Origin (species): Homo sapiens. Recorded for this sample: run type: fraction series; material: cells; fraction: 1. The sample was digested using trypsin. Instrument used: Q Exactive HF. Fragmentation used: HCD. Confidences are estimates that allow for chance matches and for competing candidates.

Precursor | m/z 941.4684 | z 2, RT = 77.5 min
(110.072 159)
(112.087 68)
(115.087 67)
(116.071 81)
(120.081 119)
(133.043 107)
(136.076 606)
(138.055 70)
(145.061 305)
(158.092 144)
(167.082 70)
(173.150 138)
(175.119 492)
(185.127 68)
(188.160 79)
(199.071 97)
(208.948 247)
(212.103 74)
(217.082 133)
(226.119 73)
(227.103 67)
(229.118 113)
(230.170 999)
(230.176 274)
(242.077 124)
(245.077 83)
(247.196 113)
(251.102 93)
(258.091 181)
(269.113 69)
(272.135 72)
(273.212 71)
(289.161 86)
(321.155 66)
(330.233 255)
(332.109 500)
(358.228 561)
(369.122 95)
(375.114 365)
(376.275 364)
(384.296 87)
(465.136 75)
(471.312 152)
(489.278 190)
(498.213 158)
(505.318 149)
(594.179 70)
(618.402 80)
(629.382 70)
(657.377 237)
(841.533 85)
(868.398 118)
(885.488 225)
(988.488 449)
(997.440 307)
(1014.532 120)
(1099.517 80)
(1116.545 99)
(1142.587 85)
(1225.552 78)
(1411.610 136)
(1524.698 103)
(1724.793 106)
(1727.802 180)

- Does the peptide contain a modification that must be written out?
  Yes. Modification entry: a TMT 6/10/11-plex tag on the N-terminus and carbamidomethylation on C11.

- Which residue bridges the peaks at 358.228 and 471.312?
  Delta = 113.084; match: leucine or isoleucine (L/I) (residue mass 113.084).

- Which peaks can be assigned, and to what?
  175.119: y1 +R, 498.213: y3 +C(cam)Y, 868.398: y6 +QIE, 997.440: y7 +E, 1225.552: y9 +ID, 1411.610: y11 +GE, 1524.698: y12 +I, 358.228: b1 +(tmt)-Q, 471.312: b2 +I, 657.377: b4 +GE, 885.488: b6 +ID, 1014.532: b7 +E, 1142.587: b8 +Q, 158.092: y1-NH3, 321.155: y2-NH3, 330.233: a1, 629.382: a4, 112.087: R-NH3 immonium, 133.043: C(cam) immonium, 136.076: Y immonium, 230.170: whole tag

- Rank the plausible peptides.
  (tmt)-QIGEIDEQIEC(cam)YR [99%]